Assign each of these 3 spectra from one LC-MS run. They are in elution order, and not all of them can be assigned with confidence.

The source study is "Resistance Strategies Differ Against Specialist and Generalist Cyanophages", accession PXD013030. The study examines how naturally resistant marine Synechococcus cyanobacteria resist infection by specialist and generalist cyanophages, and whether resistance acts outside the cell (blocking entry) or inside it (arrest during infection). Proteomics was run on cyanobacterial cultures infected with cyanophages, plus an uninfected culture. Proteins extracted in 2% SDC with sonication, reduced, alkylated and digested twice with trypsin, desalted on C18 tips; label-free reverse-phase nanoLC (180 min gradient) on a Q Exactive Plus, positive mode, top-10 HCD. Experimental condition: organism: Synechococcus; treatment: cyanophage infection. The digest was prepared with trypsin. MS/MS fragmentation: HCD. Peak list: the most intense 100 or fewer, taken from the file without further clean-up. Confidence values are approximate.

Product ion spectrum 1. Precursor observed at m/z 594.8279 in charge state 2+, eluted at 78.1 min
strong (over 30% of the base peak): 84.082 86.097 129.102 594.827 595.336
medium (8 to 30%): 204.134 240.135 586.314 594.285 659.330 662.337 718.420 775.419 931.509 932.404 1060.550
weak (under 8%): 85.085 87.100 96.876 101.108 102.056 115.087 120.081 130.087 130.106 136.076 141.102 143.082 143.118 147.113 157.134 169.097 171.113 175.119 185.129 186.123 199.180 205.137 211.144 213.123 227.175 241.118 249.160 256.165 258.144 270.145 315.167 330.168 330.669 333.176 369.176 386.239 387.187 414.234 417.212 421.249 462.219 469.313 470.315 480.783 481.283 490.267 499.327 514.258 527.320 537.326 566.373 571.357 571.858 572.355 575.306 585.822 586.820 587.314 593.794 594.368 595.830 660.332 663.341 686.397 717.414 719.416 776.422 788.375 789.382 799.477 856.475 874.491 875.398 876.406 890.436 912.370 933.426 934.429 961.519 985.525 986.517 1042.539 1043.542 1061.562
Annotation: y1 (147.113) | y2 (204.134) | y3 (333.176) | y4 (462.219) | y5 (575.306) | y6 (662.337) | y7 (775.419) | y8 (874.491) | y9 (931.509) | y10 (1060.550) | b2 (258.144) | b3 (315.167) | b4 (414.234) | b5 (527.320) | b8 (856.475) | b9 (985.525) | b10 (1042.539) | y1-18 (129.102) | y1-17 (130.087) | y2-18 (186.123) | b2-18 (240.135) | b2-17 (241.118) | a1 (101.108) | a4 (386.239) | a5 (499.327) | precursor-18^2 (585.822) | precursor-17^2 (586.314) | precursor^2 (594.827) | SLE internal (330.168) | imm(K-17) (84.082) | imm(L/I) (86.097) | imm(E) (102.056) | imm(K-17) 13C (85.085) | imm(L/I) 13C (87.100) | y1-18 13C (130.106) | y2 13C (205.137) | precursor-17^2 13C (586.820) | y6 13C (663.341) | y7 13C (776.422) | b10 13C (1043.542) | y10 13C (1061.562)
Suggested sequence: KEGVISLEEGK (prob. 99%)
Modified residues: none
Precursor mass error: +1.2 ppm
Observed mass: 1187.641 Da

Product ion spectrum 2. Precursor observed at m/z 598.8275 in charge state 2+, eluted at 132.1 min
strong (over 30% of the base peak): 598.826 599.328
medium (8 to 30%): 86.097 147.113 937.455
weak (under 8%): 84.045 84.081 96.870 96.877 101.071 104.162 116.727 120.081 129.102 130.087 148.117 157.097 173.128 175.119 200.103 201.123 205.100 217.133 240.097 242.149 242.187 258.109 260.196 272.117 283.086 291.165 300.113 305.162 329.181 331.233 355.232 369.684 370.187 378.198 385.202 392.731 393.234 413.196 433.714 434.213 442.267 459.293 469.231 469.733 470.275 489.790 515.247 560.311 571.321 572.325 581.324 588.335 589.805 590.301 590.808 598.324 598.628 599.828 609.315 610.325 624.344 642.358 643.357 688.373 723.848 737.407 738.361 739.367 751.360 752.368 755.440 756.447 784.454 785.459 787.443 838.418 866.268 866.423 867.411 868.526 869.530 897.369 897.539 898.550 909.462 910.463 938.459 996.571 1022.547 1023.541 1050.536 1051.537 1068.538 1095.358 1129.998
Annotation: y1 (147.113) | y2 (260.196) | y3 (331.233) | y4 (459.293) | y5 (588.335) | y7 (784.454) | y7^2 (392.731) | y8 (897.539) | b2 (300.113) | b3 (413.196) | b5 (609.315) | b5^2 (305.162) | b6 (738.361) | b6^2 (369.684) | b7 (866.423) | b7^2 (433.714) | b8 (937.455) | b8^2 (469.231) | b9 (1050.536) | y1-18 (129.102) | y1-17 (130.087) | y2-18 (242.187) | y4-17 (442.267) | b2-17 (283.086) | a2 (272.117) | a3 (385.202) | a5 (581.324) | a7 (838.418) | a8 (909.462) | a9 (1022.547) | precursor^2 (598.826) | QA internal (200.103) | EQ-18 internal (240.097) | EQ internal (258.109) | imm(E-18) (84.045) | imm(K-17) (84.081) | imm(L/I) (86.097) | imm(Q) (101.071) | y1 13C (148.117) | b6^2 13C (370.187) | y7^2 13C (393.234) | b7^2 13C (434.213) | b8^2 13C (469.733) | precursor^2 13C (599.328) | precursor^2 13C2 (599.828) | b5 13C (610.325) | b6 13C (739.367) | y7 13C (785.459) | y8 13C (898.550) | a8 13C (910.463) | b8 13C (938.459) | b9 13C (1051.537)
Suggested sequence: C[Pyro-carbamidomethyl]RIPVEQALK (prob. 75%)
Observed mass: 1195.640 Da

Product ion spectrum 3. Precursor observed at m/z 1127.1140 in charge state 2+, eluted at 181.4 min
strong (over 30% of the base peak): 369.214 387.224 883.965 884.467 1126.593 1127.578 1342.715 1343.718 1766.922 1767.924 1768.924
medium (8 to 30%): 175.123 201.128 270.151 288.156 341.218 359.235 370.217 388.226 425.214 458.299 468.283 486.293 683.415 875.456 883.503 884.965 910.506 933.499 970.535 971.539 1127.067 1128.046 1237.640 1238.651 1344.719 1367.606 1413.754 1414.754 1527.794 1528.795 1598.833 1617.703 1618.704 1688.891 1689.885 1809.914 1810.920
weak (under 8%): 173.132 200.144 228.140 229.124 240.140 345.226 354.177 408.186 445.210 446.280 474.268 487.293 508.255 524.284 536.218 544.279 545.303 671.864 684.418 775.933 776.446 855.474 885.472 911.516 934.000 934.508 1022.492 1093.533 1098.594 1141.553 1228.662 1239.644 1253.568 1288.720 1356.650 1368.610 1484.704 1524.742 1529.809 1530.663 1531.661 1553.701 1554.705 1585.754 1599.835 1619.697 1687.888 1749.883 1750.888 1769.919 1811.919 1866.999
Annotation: y4 (474.268) | y5 (545.303) | y8 (883.503) | y9 (970.535) | y10 (1098.594) | y12 (1342.715) | y12^2 (671.864) | y13 (1413.754) | y14 (1527.794) | y15 (1598.833) | y17 (1766.922) | y17^2 (883.965) | y18^2 (933.499) | b3 (288.156) | b4 (387.224) | b5 (486.293) | b10 (910.506) | y17-17 (1749.883) | y17-17^2 (875.456) | b4-18 (369.214) | b5-18 (468.283) | a5 (458.299) | PAAN internal (354.177) | PAANA internal (425.214) | b4-18 13C (370.217) | b4 13C (388.226) | b5 13C (487.293) | y17^2 13C (884.467) | y17^2 13C2 (884.965) | y17^2 13C3 (885.472) | b10 13C (911.516) | y18^2 13C (934.000) | y18^2 13C2 (934.508) | y9 13C (971.539) | y12 13C (1343.718) | y12 13C2 (1344.719) | y13 13C (1414.754) | y14 13C (1528.795) | y14 13C2 (1529.809) | y15 13C (1599.835) | y17-17 13C (1750.888) | y17 13C (1767.924) | y17 13C2 (1768.924) | y17 13C3 (1769.919)
Suggested sequence: VTSVVPAANAPFQSPQLADALR picked at isotope +1 (prob. 99%)
Modified residues: none
Observed mass: 2252.213 Da (M+1 peak)